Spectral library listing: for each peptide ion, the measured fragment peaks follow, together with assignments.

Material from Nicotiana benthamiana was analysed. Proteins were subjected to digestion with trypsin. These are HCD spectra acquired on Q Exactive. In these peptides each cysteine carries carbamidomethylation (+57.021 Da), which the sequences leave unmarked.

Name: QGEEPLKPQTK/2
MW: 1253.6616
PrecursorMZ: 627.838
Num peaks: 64
168.077 7 b2-H2O
169.061 10 b2-NH3
183.149 7 internal PL-CO
186.088 8 b2
187.071 4 internal GE
199.108 3
211.145 6 internal PL
218.149 4
226.119 9 internal PQ
230.149 5 y2-H2O
241.081 11 internal EE-H2O
248.161 14 y2
259.092 5 internal EE
270.108 6
297.121 5 b3-H2O
298.103 18 b3-NH3
312.195 11
315.129 14 b3
317.218 13
327.168 5 internal PQT
339.241 11 internal PLK
381.142 4
381.250 4
383.266 6
393.248 3
406.256 22 y7²⁺
409.134 5
411.259 15
426.161 20 b4-H2O
427.150 9 b4-NH3
430.301 3
444.173 6 b4
455.261 6 y4-H2O
461.772 7 y8-H2O²⁺
464.288 3
473.272 71 y4
482.297 8
524.200 8 b5-NH3
544.097 3
554.783 4 b10²⁺
563.810 10 y10²⁺
564.347 5 internal PLKPQ
583.352 3 y5-H2O
584.375 8
601.368 17 y5
609.298 3
609.831 5
610.315 9
610.399 6
610.822 10
618.833 72 p-H2O²⁺
619.329 100 p-NH3²⁺
620.322 9
654.306 3 b6
665.394 5
764.395 10 b7-H2O
793.500 5 y7-H2O
811.504 72 y7
922.536 5 y8-H2O
940.548 10 y8
946.405 3
990.498 4 b9-NH3
1069.580 6 y9
1126.609 9 y10
Reliability: 0.99

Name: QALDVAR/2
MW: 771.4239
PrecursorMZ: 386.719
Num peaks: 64
154.098 15
155.082 10
157.134 8 internal AL-CO
158.093 11 y1-NH3
172.108 5 a2
173.128 3
175.072 3
175.119 32 y1
182.093 13 b2-H2O
183.077 4 b2-NH3
183.112 3
185.129 4 internal AL
185.165 47
187.109 2
199.181 2
200.104 2 b2
201.124 5 internal LD-CO
213.160 16
222.656 3
227.175 2
229.117 3 internal LD
229.131 3 y2-NH3
240.133 2
246.156 15 y2
255.109 2
268.166 3
272.136 3
272.162 2
296.160 4 b3-NH3
299.060 2
314.117 2
328.193 2
337.701 2
345.224 33 y3
365.183 2
368.070 7
369.068 4
375.235 2
376.195 10
377.714 37 p-H2O²⁺
410.204 8 b4-H2O
411.189 2 b4-NH3
429.218 2
441.353 2
447.232 32
460.251 49 y4
488.320 2
525.280 2
542.304 3
543.291 3
545.344 4
556.318 2
560.315 100
569.329 3
573.337 36 y5
585.345 2
586.369 3
588.310 4
590.317 2
642.374 3
644.377 9 y6
659.346 4
660.343 6
673.398 9
Reliability: 0.99

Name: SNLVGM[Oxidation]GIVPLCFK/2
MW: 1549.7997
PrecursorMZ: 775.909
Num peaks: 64
157.060 4
159.091 5
169.133 4 internal VP-CO
171.112 5 internal GI
175.118 6
183.148 4
185.055 4 b2-NH3
185.165 14 internal LV-CO
197.128 4 internal VP
200.139 4 internal NL-CO
201.123 5
202.082 68 b2
213.159 7 internal LV
217.081 6
227.102 4
228.133 4 internal NL
233.131 8
240.134 4
287.171 8 a3
294.180 4 y2
297.154 4 b3-H2O
298.138 3 b3-NH3
315.165 58 b3
333.191 7
347.174 3
369.211 3
371.175 9 internal PLC
386.238 3 a4
404.226 4
414.236 5 b4
446.241 4
454.211 16 y3
474.237 4
539.331 7
559.309 5
567.293 3 y4
604.343 4
646.340 3
647.331 4
664.347 100 y5
702.400 5
763.416 27 y6
771.372 4 b8-NH3
794.434 4
847.443 14
870.443 5 b9-NH3
876.498 4 y7
918.474 6
933.522 23 y8
935.495 3
960.529 6
1016.548 5
1017.573 5
1031.567 6
1032.555 5
1049.534 4
1073.578 26 y10-CH4SO
1075.575 3
1080.555 7 y9
1137.575 39 y10
1172.644 7 y11-CH4SO
1190.615 5
1236.641 11 y11
1276.646 3
Reliability: 0.99

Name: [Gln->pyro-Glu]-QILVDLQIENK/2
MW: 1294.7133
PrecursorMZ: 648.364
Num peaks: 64
157.133 7
159.091 16
171.112 5
173.091 5
173.128 5
175.118 10
183.113 5
185.128 4
185.165 29 internal LV-CO
187.107 4 internal VD-CO
197.128 12 a2
199.179 4 internal IL-CO
201.123 25 internal DL-CO
213.159 10 internal LV
215.102 6 internal VD
225.123 7 b2
226.118 6
227.174 4 internal IL
229.117 17 internal DL
242.150 11 internal LQ
243.133 6 internal IE
244.129 5 y2-NH3
249.122 5
261.129 5
261.155 33 y2
277.118 6
304.161 7
310.212 8 a3
328.186 25 internal LVD
338.206 52 b3
355.165 4
357.175 18 internal DLQ
372.188 15 y3-H2O
390.199 18 y3
409.278 14 a4
437.275 12 b4
470.262 8 internal DLQI
502.219 4
503.282 24 y4
552.306 13 b5
599.307 5
613.328 6 y5-H2O
614.318 11 y5-NH3
615.311 8
631.336 18 y5
679.309 11
728.391 5
741.426 5
742.398 6
744.423 33 y6
792.395 12
822.419 5
829.426 4
842.425 9 y7-NH3
857.445 7
859.450 100 y7
921.431 5
941.480 5
958.521 29 y8
970.495 7
1004.507 6
1068.525 5
1071.599 4 y9
1083.580 6
Reliability: 0.99

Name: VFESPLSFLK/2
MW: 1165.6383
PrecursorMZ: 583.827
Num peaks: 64
157.061 11
159.091 29
169.133 11
171.112 16
175.119 32
183.149 18
185.164 10
187.144 12
197.128 24
199.180 18
201.123 14
202.082 12
211.143 20
215.138 13
219.149 100 a2
228.098 19
228.134 16
229.154 15
242.149 11
244.164 11
247.143 43 b2
248.069 12
249.122 11
260.106 15
274.118 35
277.117 14
280.165 12
296.196 11
302.113 14
324.190 34
326.194 11
339.165 19
359.133 10
425.231 12
442.726 11
453.737 12
485.280 19
491.757 15
492.257 26
494.296 17 y4
519.763 12
538.271 11
552.310 25
553.306 12
569.296 24
643.310 11
651.384 27
652.375 17
662.364 33
689.370 12
699.412 13
704.438 45 y6
740.416 11
776.408 31
780.419 15
791.465 50 y7
809.437 15
847.444 19
854.575 19
866.454 76
902.493 23 y8-H2O
918.479 26
920.506 80 y8
1067.570 30 y9
Reliability: 0.99

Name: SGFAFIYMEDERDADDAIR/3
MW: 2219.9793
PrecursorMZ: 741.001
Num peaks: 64
159.092 7
169.133 19
173.128 7
175.119 20 y1
191.118 6 internal FA-CO
197.128 15
201.124 7
210.087 7
219.112 9 internal FA
228.098 17
233.165 40 internal FI-CO
246.108 6
247.107 10
261.160 27 internal FI
274.100 8
278.153 6
292.129 42 b3
299.062 7
310.212 7
345.156 7 b4-H2O
359.240 22 y3
363.166 18 b4
415.220 7
465.213 7
466.228 6 y8²⁺
474.267 21 y4
482.239 9 a5
504.248 26
506.244 6
510.234 10 b5
530.754 27 y9²⁺
586.332 17
617.332 6
652.788 7 y11²⁺
660.331 8 y6
714.391 7
718.308 18 y12²⁺
799.841 100 y13²⁺
809.391 7
844.939 6
845.434 13
856.383 71 y14²⁺
862.404 6
869.418 6
875.447 6
878.490 7
929.917 96 y15²⁺
937.501 6
942.987 9
943.490 23
965.434 57 y16²⁺
973.506 9
991.445 9
1007.503 8
1038.976 6 y17²⁺
1067.507 8
1105.476 8
1106.474 26
1179.555 6
1195.576 8
1218.558 8
1219.557 29
1238.567 7
1500.606 6
Reliability: 0.99